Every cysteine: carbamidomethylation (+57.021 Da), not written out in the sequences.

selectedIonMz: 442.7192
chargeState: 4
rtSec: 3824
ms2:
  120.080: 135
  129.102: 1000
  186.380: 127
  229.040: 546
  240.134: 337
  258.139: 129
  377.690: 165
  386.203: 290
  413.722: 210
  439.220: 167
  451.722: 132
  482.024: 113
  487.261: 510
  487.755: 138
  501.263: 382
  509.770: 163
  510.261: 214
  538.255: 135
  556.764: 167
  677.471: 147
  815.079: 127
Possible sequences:
#1 KEDIERMVQEAEKY	high, 90%
Calculated mass: 1766.8509 Da
Explained intensity: 35%
Cleavages seen: 5 of 13
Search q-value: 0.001
From protein: Heat shock cognate 71 kDa protein (HSPA8, P11142)
Stretches of unproven order: K1-R6, Q9-E10, E12-Y14
Fragment annotation:
- b8^2, 501.263
- b2-H2O, 240.134
- b6^2, 386.203
- y4, 510.261
- b9-NH3^2, 556.764
- y3, 439.220
- b6-NH3^2, 377.690
- b7^2, 451.722

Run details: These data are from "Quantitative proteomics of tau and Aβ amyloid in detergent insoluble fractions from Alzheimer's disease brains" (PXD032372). The sample was prepared from Homo sapiens. Digestion was done with Lys-N. MS2 spectra: HCD, acquired on Orbitrap Eclipse.